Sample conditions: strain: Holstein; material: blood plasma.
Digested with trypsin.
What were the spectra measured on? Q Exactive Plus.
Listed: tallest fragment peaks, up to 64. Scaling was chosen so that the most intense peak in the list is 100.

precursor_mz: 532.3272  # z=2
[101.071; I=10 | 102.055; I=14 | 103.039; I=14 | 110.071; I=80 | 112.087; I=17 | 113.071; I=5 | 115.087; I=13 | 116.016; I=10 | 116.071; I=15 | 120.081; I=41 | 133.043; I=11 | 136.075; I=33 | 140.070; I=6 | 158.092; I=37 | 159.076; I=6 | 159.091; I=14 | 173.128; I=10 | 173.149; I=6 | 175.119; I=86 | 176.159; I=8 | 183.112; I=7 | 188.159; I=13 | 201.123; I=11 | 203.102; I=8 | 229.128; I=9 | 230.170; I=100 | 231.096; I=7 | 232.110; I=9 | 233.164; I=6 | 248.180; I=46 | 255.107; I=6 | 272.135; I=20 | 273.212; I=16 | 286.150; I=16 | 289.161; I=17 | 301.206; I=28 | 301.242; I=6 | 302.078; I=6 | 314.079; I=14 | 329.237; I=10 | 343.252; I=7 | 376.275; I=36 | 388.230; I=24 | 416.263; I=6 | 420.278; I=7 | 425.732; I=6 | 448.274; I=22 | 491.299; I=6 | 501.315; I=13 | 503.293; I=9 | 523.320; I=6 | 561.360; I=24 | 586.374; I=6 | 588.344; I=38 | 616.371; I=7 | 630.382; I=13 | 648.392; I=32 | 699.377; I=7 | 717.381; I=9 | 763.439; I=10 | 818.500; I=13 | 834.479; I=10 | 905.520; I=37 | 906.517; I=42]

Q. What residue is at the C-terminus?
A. Arginine [R].

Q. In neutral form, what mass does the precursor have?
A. 1062.640 Da, the result of (m/z minus 1.00728) times 2.

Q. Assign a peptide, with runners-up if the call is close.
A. (tmt)-AFLSLGAR
Estimated confidence: very high
Alternatives: nothing close

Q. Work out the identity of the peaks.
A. imm. R-NH3 112.087 | imm. F 120.081 | y1-NH3 158.092 | y1 175.119 | y2-NH3 229.128 | intact tag 230.170 | a1 273.212 | y3-NH3 286.150 | b1 301.206 | y4 416.263 | a2 420.278 | b2 448.274 | y5 503.293 | parent-H2O²⁺ 523.320 | b3 561.360 | y6 616.371 | b4-H2O 630.382 | b4 648.392 | y7 763.439 | b6 818.500

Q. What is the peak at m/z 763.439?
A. At m/z 763.439: y7, corresponding to the last 7 residues (FLSLGAR), charge 1+.

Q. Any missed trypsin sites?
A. None.

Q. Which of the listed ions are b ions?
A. b1, b2, b3, b4 and b6.

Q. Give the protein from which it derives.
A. Serpin A3-1 (SERPINA3-1, Q9TTE1), residues 79 to 86; the same sequence is also encoded elsewhere (other genes: 6).